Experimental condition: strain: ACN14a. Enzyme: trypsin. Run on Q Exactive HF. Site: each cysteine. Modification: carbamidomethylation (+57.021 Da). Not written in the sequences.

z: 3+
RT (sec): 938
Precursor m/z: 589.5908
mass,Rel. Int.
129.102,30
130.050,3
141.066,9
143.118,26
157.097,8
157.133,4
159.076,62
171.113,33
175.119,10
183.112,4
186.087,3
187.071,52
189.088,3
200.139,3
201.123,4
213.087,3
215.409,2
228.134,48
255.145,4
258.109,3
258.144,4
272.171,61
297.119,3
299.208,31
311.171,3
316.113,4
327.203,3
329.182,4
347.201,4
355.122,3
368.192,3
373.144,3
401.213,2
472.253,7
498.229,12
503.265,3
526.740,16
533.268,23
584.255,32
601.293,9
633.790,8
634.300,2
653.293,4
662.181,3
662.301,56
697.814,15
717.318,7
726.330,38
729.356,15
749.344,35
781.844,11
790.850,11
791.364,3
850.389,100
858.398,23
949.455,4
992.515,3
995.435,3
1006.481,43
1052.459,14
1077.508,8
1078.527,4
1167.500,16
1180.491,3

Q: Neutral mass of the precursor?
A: The expression (m/z − 1.00728) × 3 evaluates to 1765.751 Da.

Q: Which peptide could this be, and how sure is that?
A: DAEGAGVDGHEQEAEPR, 0.99

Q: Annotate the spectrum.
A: y1 (175.119) | y2 (272.171) | y3 (401.213) | y4 (472.253) | y5 (601.293) | y6 (729.356) | y7 (858.398) | y8²⁺ (498.229) | y9²⁺ (526.740) | y10 (1167.500) | y10²⁺ (584.255) | y11²⁺ (633.790) | y12²⁺ (662.301) | y13²⁺ (697.814) | y14²⁺ (726.330) | y15²⁺ (790.850) | b2 (187.071) | b3 (316.113) | y2-NH3 (255.145) | y12-H2O²⁺ (653.293) | y14-H2O²⁺ (717.318) | y15-H2O²⁺ (781.844) | b4-H2O (355.122) | a2 (159.076) | internal GV-CO (129.102) | internal GV (157.097) | internal GAG (186.087) | internal AGV (228.134) | internal EQ (258.109)

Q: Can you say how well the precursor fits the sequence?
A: The mass error is +0.1 ppm, as the calculated m/z is 589.5907.